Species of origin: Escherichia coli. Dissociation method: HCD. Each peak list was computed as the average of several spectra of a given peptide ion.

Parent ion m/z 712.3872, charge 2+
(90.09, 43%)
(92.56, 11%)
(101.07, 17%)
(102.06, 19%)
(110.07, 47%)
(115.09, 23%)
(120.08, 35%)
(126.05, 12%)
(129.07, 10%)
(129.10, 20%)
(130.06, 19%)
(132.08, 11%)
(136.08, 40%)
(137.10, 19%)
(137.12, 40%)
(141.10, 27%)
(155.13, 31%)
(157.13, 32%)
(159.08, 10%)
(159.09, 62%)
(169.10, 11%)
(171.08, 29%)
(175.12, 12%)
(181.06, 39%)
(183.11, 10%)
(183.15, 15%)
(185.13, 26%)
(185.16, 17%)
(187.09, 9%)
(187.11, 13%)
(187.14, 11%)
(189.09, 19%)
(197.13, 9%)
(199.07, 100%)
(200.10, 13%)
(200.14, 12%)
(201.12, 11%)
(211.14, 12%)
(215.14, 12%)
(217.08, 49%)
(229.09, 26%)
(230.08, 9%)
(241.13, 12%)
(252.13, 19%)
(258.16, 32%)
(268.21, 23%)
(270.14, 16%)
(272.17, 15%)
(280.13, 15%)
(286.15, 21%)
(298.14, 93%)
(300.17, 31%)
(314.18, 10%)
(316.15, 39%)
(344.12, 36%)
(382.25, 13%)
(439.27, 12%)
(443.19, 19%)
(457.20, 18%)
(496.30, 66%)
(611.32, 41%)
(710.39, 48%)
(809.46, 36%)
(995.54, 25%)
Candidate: ESVIWVVDGGNIK[Label:13C(6)15N(2)] (99%)
Mods: a heavy SILAC label on K13
Elemental formula: C58[13C]6H102N14[15N]2O20
Explained intensity: 56%
Order taken from the database: E1-S2
Peak annotations: 102.06 a_1, 137.12 y_1-H2O, 155.13 y_1, 159.09 immonium W, 169.10 internal SV-H2O, 187.11 internal SV, 189.09 a_2, 199.07 b_2-H2O, 217.08 b_2, 229.09 internal GGN, 230.08 internal DGG, 258.16 internal WV-CO, 268.21 y_2, 272.17 internal IW-CO, 286.15 internal WV, 298.14 b_3-H2O, 300.17 internal IW, 316.15 b_3, 344.12 internal DGGN, 382.25 y_3, 439.27 y_4, 496.30 y_5, 611.32 y_6, 710.39 y_7, 809.46 y_8, 995.54 y_9